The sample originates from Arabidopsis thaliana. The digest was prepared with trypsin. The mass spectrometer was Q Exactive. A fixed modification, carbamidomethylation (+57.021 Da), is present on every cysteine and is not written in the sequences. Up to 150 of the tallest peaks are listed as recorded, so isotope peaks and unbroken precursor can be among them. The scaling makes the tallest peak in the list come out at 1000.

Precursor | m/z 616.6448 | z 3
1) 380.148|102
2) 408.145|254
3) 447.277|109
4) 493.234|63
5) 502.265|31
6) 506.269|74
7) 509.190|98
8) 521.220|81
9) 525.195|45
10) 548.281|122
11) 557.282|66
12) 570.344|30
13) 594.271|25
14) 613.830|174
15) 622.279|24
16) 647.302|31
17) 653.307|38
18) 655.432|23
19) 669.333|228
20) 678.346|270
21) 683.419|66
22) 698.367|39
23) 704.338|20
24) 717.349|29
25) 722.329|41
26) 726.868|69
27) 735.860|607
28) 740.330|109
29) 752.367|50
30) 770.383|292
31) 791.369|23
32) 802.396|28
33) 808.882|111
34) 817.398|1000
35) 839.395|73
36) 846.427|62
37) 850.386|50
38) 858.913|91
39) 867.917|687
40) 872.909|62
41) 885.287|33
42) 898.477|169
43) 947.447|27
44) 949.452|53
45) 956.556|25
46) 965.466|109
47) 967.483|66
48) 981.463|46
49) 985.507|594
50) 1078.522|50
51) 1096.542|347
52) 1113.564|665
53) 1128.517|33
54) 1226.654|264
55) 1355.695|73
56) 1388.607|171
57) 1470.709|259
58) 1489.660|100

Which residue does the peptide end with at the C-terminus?
The residue is lysine (K).

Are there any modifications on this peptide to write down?
The answer is no.

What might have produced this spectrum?
LTYDEIQSKTYMEVK
Certainty: 0.99

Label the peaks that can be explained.
506.269: y4
669.333: y5 +Y
770.383: y6 +T
898.477: y7 +K
985.507: y8 +S
1113.564: y9 +Q
557.282: y9²⁺
1226.654: y10 +I
613.830: y10²⁺
1355.695: y11 +E
678.346: y11²⁺
1470.709: y12 +D
735.860: y12²⁺
817.398: y13²⁺ +Y
867.917: y14²⁺ +T
493.234: b4
622.279: b5 +E
752.367: y6-H2O
967.483: y8-H2O
1096.542: y9-NH3
548.281: y9-H2O²⁺
726.868: y12-H2O²⁺
808.882: y13-NH3²⁺
858.913: y14-H2O²⁺
717.349: b6-H2O
380.148: internal TYD
408.145: internal YDE
509.190: internal TYDE

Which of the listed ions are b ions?
b4 and b5.

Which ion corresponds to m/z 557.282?
Identity of m/z 557.282: y9²⁺ - the last 9 residues (QSKTYMEVK), charge 2+.

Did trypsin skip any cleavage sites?
1: after K9.